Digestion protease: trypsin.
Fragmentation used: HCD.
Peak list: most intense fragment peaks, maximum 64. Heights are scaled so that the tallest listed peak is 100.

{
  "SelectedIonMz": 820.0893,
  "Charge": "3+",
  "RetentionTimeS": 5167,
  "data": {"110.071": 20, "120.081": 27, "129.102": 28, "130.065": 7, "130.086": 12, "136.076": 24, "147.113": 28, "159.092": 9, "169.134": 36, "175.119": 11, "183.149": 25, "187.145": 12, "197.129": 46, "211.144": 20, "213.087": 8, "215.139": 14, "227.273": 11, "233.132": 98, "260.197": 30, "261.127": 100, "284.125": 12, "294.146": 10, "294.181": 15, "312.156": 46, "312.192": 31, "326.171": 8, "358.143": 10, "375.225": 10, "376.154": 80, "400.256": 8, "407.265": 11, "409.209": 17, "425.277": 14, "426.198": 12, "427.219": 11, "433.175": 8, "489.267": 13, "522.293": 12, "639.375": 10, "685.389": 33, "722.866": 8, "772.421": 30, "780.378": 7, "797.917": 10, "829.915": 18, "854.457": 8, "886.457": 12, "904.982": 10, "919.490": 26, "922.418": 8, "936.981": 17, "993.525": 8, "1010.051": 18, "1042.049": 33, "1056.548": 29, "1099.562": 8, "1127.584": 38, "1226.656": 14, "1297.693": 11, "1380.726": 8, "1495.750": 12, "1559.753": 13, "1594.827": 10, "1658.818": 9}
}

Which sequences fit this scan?
M(+15.99)LDPLTIVDM(+15.99)AVAHFSPVNDLK
P(correct): 0.99

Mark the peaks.
imm(H) 110.071, imm(F) 120.081, y(1)-H2O 129.102, y(1)-NH3 130.086, y(1) 147.113, int. PL-CO 183.149, int. LT-CO 187.145, b(2)-CH4SO 197.129, int. PL 211.144, int. DP 213.087, int. LT 215.139, a(2) 233.132, y(2) 260.197, b(2) 261.127, int. PLT-H2O 294.181, b(3)-CH4SO 312.156, int. PLT 312.192, int. LDP 326.171, b(3)-H2O 358.143, y(3) 375.225, b(3) 376.154, b(4)-CH4SO 409.209, int. PLTI 425.277, int. PVND 426.198, int. DPLT 427.219, int. VDM(+15.99)A 433.175, y(4) 489.267, b(5)-CH4SO 522.293, int. PLTIVD 639.375, y(6) 685.389, y(13)++ 722.866, y(7) 772.421, y(14)++ 780.378, y(15)-CH4SO++ 797.917, y(15)++ 829.915, y(16)-CH4SO++ 854.457, y(16)++ 886.457, y(17)-CH4SO++ 904.982, y(8) 919.490, y(17)++ 936.981, y(18)++ 993.525, y(19)-CH4SO++ 1010.051, y(19)++ 1042.049, y(9) 1056.548, y(20)++ 1099.562, y(10) 1127.584, y(11) 1226.656, y(12) 1297.693, y(13)-CH4SO 1380.726, y(14)-CH4SO 1495.750, y(14) 1559.753, y(15)-CH4SO 1594.827, y(15) 1658.818

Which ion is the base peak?
It is b(2) at m/z 261.127: the first 2 residues (ML), charge 1+.

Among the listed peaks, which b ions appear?
b2 and b3.